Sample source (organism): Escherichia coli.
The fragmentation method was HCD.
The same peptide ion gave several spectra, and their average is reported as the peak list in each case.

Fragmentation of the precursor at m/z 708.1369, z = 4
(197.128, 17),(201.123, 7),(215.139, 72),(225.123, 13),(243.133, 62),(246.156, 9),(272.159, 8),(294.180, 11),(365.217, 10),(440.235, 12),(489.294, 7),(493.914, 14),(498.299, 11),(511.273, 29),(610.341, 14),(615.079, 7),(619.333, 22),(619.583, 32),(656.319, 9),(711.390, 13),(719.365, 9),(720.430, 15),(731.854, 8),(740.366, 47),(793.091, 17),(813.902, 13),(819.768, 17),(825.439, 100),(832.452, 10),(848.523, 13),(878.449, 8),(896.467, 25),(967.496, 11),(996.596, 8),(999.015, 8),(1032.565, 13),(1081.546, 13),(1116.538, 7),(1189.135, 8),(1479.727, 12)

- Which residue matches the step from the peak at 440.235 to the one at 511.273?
  Gap 71.038: alanine (A), residue mass 71.037.

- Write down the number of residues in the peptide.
  Its length is 26 residues.

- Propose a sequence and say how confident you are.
  ELLPPVALLEKFPATENAANTVAH[+57.0215]AR
Confidence: firm, 99%

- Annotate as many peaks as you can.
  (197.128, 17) internal-PV,(201.123, 7) internal-TV,(215.139, 72) a2,(225.123, 13) b2-H2O,(243.133, 62) b2,(246.156, 9) y2,(272.159, 8) internal-TVA,(294.180, 11) internal-PPV,(365.217, 10) internal-PPVA,(440.235, 12) y3,(489.294, 7) ?,(493.914, 14) y14 3+,(498.299, 11) ?,(511.273, 29) y4,(610.341, 14) y5,(615.079, 7) ?,(619.333, 22) y23 4+,(619.583, 32) y23 4+ 13C,(656.319, 9) y12 2+,(711.390, 13) y6,(719.365, 9) ?,(720.430, 15) b7,(731.854, 8) y14-NH3 2+,(740.366, 47) y14 2+,(793.091, 17) y22 3+,(813.902, 13) y15 2+,(819.768, 17) ?,(825.439, 100) y7,(832.452, 10) ?,(848.523, 13) ?,(878.449, 8) y8-H2O,(896.467, 25) y8,(967.496, 11) y9,(996.596, 8) ?,(999.015, 8) y18 2+,(1032.565, 13) ?,(1081.546, 13) y10,(1116.538, 7) ?,(1189.135, 8) y22 2+,(1479.727, 12) y14